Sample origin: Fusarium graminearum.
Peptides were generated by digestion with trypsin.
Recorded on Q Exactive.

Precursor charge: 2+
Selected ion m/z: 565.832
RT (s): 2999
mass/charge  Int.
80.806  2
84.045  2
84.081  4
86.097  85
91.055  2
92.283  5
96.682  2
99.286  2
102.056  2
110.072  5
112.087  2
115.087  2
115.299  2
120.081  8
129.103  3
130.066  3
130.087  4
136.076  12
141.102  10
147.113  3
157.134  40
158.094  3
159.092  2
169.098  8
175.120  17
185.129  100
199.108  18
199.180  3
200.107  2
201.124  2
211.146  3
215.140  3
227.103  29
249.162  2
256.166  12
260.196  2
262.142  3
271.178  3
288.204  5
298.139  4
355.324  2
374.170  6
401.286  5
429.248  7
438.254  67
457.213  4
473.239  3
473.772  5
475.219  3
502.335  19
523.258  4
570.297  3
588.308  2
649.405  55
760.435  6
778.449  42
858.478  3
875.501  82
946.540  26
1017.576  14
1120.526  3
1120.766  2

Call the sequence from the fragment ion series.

The uncharged mass of the precursor at m/z 565.832 (2+) is 1129.649 Da.

Here is the y series, read from the C-terminus and starting from water plus a proton (19.018):
y1 175.120: +156.102 = R
y2 288.204: +113.084 = L/I
y3 401.286: +113.082 = L/I
y4 502.335: +101.049 = T
y5 649.405: +147.070 = F
y6 778.449: +129.044 = E
y7 875.501: +97.052 = P
y8 946.540: +71.039 = A
y9 1017.576: +71.036 = A
Step from the last y ion to MH+: 113.08 = L/I

Here is the b series, read from the N-terminus and starting from a proton (1.007):
b2 185.129: +184.122 = a gap, perhaps A + L/I
b3 256.166: +71.037 = A

The assignment is LAAPEFTIIR, and calculation gives its mass as 1129.650 Da. The steps do not tell L from I, so the letters chosen there are not shown by the ladders.

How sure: firm, 99%
Ions assigned: 185.129 (b2), 86.097 (imm L/I), 875.501 (y7), 438.254 (y7 2+), 649.405 (y5), 778.449 (y6), 157.134 (a2), 227.103 (internal-PE), 946.540 (y8), 502.335 (y4), 199.108 (internal-PE-CO), 175.120 (y1), 1017.576 (y9), 256.166 (b3), 141.102 (internal-AP-CO), 169.098 (internal-AP), 120.081 (imm F), 429.248 (y7-H2O 2+), 374.170 (internal-PEF), 760.435 (y6-H2O), 288.204 (y2), 473.772 (y8 2+), 401.286 (y3), 298.139 (internal-APE), 271.178 (y2-NH3), 858.478 (y7-NH3), 475.219 (internal-PEFT), 215.140 (internal-TI), 158.094 (y1-NH3), 588.308 (internal-PEFTI), 84.045 (imm E-H2O), 102.056 (imm E), 112.087 (imm R-NH3)